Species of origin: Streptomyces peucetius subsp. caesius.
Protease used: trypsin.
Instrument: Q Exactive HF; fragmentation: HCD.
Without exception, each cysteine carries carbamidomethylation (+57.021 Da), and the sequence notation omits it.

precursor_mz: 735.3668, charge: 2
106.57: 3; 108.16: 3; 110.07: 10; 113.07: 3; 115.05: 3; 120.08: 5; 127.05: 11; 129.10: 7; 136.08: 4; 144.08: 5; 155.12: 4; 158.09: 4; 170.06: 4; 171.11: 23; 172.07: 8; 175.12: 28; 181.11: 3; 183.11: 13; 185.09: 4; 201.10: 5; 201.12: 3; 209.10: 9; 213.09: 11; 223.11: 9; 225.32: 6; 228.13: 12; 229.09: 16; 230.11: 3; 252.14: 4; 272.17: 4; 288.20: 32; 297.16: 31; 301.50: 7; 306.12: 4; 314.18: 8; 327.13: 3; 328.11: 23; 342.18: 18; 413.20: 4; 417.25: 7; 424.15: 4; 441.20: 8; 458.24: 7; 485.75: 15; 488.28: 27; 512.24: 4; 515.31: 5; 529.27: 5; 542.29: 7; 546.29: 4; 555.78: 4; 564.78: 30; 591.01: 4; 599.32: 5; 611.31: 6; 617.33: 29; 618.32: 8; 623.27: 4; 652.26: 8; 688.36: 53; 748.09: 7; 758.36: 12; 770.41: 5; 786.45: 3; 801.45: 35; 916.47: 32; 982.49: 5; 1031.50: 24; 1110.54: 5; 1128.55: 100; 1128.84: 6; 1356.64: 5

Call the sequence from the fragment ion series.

The neutral mass is 1468.719 Da for the 2+ precursor at m/z 735.3668.

For the y series, read from the C-terminus and start from water plus a proton (19.018):
y1 175.12: +156.10 = R
y2 288.20: +113.08 = L/I
y3 417.25: +129.05 = E
y4 488.28: +71.03 = A
y5 617.33: +129.05 = E
y6 688.36: +71.03 = A
y7 801.45: +113.09 = L/I
y8 916.47: +115.02 = D
y9 1031.50: +115.03 = D
y10 1128.55: +97.05 = P
y(n) 1356.64: +228.09 = maybe M + P, or N + N; order not shown
Last y ion to whole peptide (MH+): 113.09 = L/I

b ladder from the N-terminus, baseline proton = 1.007:
b2 171.11: +170.10 = maybe A + V, or G + L/I; order not shown
b3 228.13: +57.02 = G
b4 342.18: +114.05 = N

Given the precursor mass, the b ion at 171.11 and the y ion at 1356.64 break bonds that are 57.02 apart: G

Match = LGGNPDDLAEAELR, mass (calc.) = 1468.716 Da. Caveat: nothing in these steps tells L from I.

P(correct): 99%
Fragment annotation:
ion	m/z
y(10)	1128.55
y(6)	688.36
y(7)	801.45
y(2)	288.20
y(8)	916.47
y(10)++	564.78
y(5)	617.33
y(1)	175.12
y(4)	488.28
y(9)	1031.50
b(2)	171.11
internal PDD	328.11
b(4)	342.18
internal GGN	229.09
b(3)	228.13
internal PD	213.09
b(7)-NH3	652.26
internal GN	172.07
internal PDDL	441.20
a(4)	314.18
y(3)	417.25
y(13)	1356.64
y(10)-H2O	1110.54
internal GN-CO	144.08
y(5)-H2O	599.32
internal PDDLA	512.24
y(10)-H2O++	555.78
internal PD-CO	185.09
y(1)-NH3	158.09
internal NPD	327.13
internal GG	115.05